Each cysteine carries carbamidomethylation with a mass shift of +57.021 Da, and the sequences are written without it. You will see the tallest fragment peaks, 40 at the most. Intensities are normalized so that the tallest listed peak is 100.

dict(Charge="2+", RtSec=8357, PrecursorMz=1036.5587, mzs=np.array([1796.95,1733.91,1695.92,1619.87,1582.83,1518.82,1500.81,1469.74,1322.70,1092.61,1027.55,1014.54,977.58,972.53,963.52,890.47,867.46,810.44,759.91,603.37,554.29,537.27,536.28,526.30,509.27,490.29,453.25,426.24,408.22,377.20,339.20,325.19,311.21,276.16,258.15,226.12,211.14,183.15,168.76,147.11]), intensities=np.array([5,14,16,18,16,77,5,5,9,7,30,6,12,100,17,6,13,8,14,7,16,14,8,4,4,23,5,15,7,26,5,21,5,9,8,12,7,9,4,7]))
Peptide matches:
1. GAPLNTPVTEDRFAILTEK, probability 0.99
Molecular formula: C92H150N24O30 | Intensity explained: 93% | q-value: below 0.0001 | Residues whose order the peaks leave open: G1-A2, P7-V8, T9-E10, R12-A14
Fragment ions:
972.53: y17^2
1518.82: y13
1027.55: p-H2O^2
377.20: y3
490.29: y4
325.19: int PLN
1619.87: y14
1695.92: b16
1582.83: b15
554.29: b6
426.24: int PLNT
759.91: y13^2
537.27: b6-NH3
1733.91: y15
867.46: y15^2
977.58: y8
226.12: b3
183.15: int PL-CO
1322.70: y11
276.16: y2
258.15: y2-H2O
536.28: b6-H2O
810.44: y14^2
211.14: int PL
1092.61: y9
603.37: y5
147.11: y1
890.47: b17-NH3^2
1500.81: y13-H2O
453.25: b5
311.21: a4
339.20: b4
1796.95: b17
1469.74: b14
526.30: a6

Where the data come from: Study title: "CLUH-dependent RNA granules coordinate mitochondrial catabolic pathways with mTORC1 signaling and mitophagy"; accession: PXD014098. The sample was taken from Mus musculus. Sample details: material: primary hepatocytes; genotype: liver-specific Cluh knockout. enzyme=trypsin. Mass spectrometer Q Exactive, fragmentation HCD.